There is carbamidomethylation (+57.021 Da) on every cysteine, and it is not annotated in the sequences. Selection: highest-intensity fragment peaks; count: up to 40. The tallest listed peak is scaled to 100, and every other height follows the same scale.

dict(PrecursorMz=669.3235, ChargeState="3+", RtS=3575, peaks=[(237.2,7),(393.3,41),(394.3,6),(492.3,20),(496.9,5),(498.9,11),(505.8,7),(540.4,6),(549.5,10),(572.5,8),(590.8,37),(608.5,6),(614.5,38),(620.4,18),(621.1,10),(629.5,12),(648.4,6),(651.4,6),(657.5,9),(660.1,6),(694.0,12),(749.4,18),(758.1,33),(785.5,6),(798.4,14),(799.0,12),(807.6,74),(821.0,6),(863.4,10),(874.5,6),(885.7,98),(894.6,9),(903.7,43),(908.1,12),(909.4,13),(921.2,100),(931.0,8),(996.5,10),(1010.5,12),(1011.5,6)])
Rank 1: SIAQAHSPAFSCEQVRAF (prob. 0.99)
PTMs: only the fixed ones; Molecular formula: C87H132N26O27S; Calculated monoisotopic mass: 2004.9476 Da; Mass error: +0.5 ppm; Cleavages seen: 10 of 17; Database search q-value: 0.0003; Protein match: Monocyte differentiation antigen CD14 (CD14, P08571); Location: 176-193; Species: Homo sapiens; Residues whose order the peaks leave open: S1-I2, A3-A9
Annotated peaks: 237.2 (y2) | 393.3 (y3) | 394.3 (y3+i) | 492.3 (y4) | 496.9 (b10-18^2) | 498.9 (y8^2) | 505.8 (b10^2) | 540.4 (b11-18^2) | 549.5 (b11^2) | 572.5 (y9^2) | 590.8 (b16^3) | 614.5 (b17^3) | 620.4 (y5) | 629.5 (b12^2) | 694.0 (b13^2) | 749.4 (y6) | 758.1 (b14^2) | 798.4 (b15-18^2) | 807.6 (b15^2) | 863.4 (b9) | 885.7 (b16^2) | 894.6 (y16-18^2) | 903.7 (y16^2) | 909.4 (y7) | 921.2 (b17^2) | 996.5 (y8) | 1010.5 (b10) | 1011.5 (b10+i)

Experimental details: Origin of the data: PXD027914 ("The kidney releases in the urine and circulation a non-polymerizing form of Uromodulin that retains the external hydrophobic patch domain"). Biological source: Homo sapiens. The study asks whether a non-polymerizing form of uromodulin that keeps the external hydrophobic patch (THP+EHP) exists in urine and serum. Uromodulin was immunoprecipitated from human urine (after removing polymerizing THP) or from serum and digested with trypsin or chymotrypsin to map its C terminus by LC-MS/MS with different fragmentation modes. Experimental condition: method: Orbitrap Fusion Lumos, chymotrypsin digest, CID. Digestion was done with chymotrypsin. Ions fragmented via CID. MS2 resolution: low (0.5 m/z tolerance).